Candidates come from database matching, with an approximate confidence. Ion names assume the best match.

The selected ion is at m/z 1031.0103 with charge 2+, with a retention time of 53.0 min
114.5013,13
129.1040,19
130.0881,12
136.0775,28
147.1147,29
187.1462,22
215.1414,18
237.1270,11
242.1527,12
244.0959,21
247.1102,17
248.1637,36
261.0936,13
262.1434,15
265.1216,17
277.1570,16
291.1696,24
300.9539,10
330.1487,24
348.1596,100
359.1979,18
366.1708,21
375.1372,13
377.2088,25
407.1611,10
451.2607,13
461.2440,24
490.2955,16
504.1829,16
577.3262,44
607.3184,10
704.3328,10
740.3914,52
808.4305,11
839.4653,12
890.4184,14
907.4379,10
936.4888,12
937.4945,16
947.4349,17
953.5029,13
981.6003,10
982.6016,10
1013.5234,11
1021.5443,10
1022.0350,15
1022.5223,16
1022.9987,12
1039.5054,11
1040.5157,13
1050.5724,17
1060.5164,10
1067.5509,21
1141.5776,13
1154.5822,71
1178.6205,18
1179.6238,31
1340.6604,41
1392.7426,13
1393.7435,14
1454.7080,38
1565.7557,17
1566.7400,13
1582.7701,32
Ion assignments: 129.1040 -> y1-H2O | 130.0881 -> y1-NH3 | 136.0775 -> immonium Y | 147.1147 -> y1 | 187.1462 -> int. TI-CO | 215.1414 -> int. TI | 237.1270 -> a2 | 242.1527 -> int. IQ | 247.1102 -> b2-H2O | 248.1637 -> y2 | 265.1216 -> b2 | 348.1596 -> b3-H2O | 359.1979 -> y3-H2O | 366.1708 -> b3 | 377.2088 -> y3 | 461.2440 -> b4-H2O | 490.2955 -> y4 | 577.3262 -> y5 | 607.3184 -> b5 | 704.3328 -> b6-NH3 | 740.3914 -> y6 | 839.4653 -> y7 | 890.4184 -> b7-NH3 | 907.4379 -> b7 | 953.5029 -> y8 | 1067.5509 -> y9 | 1154.5822 -> y10 | 1340.6604 -> y11 | 1454.7080 -> y12 | 1565.7557 -> y13-NH3 | 1582.7701 -> y13
Assignment: YTTIQNWSNNVYSLETK, 99%
Elemental formula: C92H137N23O31 | Calculated mass: 2059.9851 Da | Error: +10.2 ppm | Intensity explained: 63% | Cleavages seen: 15 of 16 | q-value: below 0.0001 | Neutral mass: 2060.006 Da | Residues whose order the peaks leave open: Y1-T2
Likely also present: MENEYNVEIQFEQIGSK (2+), giving 261.0936 -> b2 | 291.1696 -> y3 | 375.1372 -> b3 | 504.1829 -> b4 | 808.4305 -> y7 | 936.4888 -> y8 | 1178.6205 -> y10

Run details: Sample details: material: bacterial cells; medium: meat simulation medium; time: exponential growth phase. The digestion used trypsin. Instrument: Q Exactive HF-X (fragmentation by HCD).